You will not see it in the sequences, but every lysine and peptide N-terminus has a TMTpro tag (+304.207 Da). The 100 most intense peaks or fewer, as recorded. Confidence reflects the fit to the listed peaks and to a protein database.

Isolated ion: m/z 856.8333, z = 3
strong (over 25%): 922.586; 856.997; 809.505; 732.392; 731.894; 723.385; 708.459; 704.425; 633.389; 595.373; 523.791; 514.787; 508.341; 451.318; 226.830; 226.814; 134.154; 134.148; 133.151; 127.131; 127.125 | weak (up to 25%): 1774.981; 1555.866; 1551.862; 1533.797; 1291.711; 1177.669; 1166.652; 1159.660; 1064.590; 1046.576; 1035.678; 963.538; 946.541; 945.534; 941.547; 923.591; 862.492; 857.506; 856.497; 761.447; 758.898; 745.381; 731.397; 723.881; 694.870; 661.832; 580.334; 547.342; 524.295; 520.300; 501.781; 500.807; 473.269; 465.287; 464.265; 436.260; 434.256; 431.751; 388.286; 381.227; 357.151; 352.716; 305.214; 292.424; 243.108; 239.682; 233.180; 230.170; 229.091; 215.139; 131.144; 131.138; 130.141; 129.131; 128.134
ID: GGTLAGTTTLNNGAILTLSGK [0.99]
Formula: C99[13C]14H196N26[15N]4O36
Calculated mass: 2567.4780 Da
Precursor neutral mass: 2567.478 Da
Order taken from the database: G1-T3, N12-A14
Assignments:
127.13: reporter
127.13: reporter
128.13: reporter
129.13: reporter
130.14: reporter
131.14: reporter
131.14: reporter
133.15: reporter
134.15: reporter
134.15: reporter
215.14: int(TL)
229.09: int(NN)
243.11: int(NGA)
305.21: cleaved tag
357.15: int(NNGA)
451.32: y1
508.34: y2
520.30: b3
595.37: y3
633.39: b4
704.43: b5
708.46: y4
761.45: b6
809.51: y5
862.49: b7
922.59: y6
923.59: y6 isotope
945.53: b8-H2O
946.54: b8-H2O isotope
963.54: b8
1035.68: y7
1046.58: b9-H2O
1064.59: b9
1159.66: b10-H2O
1177.67: b10
1291.71: b11
1533.80: b14

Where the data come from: The sample was digested using trypsin. Which instrument? Orbitrap Fusion Lumos.